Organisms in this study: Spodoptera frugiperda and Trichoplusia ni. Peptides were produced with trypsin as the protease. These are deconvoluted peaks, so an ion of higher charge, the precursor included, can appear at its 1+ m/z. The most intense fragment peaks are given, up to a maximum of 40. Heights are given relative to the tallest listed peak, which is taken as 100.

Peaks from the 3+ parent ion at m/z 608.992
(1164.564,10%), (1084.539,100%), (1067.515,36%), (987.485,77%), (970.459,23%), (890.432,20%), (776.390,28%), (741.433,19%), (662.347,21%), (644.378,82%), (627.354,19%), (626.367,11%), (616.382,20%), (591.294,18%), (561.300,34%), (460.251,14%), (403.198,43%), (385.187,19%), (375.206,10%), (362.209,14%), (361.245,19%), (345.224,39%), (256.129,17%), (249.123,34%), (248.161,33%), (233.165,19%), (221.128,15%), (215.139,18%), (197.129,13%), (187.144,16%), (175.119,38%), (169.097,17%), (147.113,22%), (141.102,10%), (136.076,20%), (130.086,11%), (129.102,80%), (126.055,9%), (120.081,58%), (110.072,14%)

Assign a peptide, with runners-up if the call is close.
KLPASFPPPNNTTDAVR (very strong)

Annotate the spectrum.
1084.539 is y10, 644.378 is b6, 987.485 is y9, 120.081 is imm F, 403.198 is internal PASF, 345.224 is y3, 175.119 is y1, 1067.515 is y10-NH3, 561.300 is y5, 776.390 is y7, 970.459 is y9-NH3, 662.347 is y6, 890.432 is y8, 616.382 is a6, 627.354 is b6-NH3, 741.433 is b7, 591.294 is y11^2, 256.129 is internal PAS, 169.097 is internal PA, 362.209 is b7-H2O^2, 460.251 is y4, 197.129 is b4-NH3^2, 626.367 is b6-H2O, 1164.564 is y11-NH3, 141.102 is internal PA-CO

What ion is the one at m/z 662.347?
That peak, m/z 662.347, is y6: the last 6 residues (TTDAVR), charge 1+.